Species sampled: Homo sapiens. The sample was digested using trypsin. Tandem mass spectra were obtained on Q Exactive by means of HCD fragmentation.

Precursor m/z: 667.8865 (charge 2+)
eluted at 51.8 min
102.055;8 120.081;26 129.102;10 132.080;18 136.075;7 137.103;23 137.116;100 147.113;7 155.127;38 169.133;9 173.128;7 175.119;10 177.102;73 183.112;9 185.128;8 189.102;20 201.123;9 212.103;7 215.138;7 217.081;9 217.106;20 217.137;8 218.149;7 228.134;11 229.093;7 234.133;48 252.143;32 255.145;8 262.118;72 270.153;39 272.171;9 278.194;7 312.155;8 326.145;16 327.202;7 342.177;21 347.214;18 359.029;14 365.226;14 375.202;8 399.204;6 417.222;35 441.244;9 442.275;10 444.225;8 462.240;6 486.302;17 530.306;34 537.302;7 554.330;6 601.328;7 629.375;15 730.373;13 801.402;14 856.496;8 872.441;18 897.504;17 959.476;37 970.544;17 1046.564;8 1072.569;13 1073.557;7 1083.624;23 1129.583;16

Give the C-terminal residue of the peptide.
Lysine, K.

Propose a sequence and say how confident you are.
  DK[Label:13C(6)15N(2)]LNNLVLFDK[Label:13C(6)15N(2)], probability 0.99

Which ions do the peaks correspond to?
{"immonium F": 120.081, "y_1-H2O": 137.116, "y_1": 155.127, "b_2-H2O": 234.133, "b_2": 252.143, "y_2": 270.153, "internal NLV": 327.202, "internal LNN": 342.177, "b_3-H2O": 347.214, "b_3": 365.226, "y_3": 417.222, "internal NNLV": 441.244, "b_4-NH3": 462.240, "y_4": 530.306, "y_5": 629.375, "y_7": 856.496, "y_8": 970.544, "y_9": 1083.624}

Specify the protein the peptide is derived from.
Small ribosomal subunit protein eS25 (RPS25, P62851), residues 42 to 52.

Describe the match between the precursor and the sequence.
By calculation the m/z is 667.8861, which means an error of +0.6 ppm.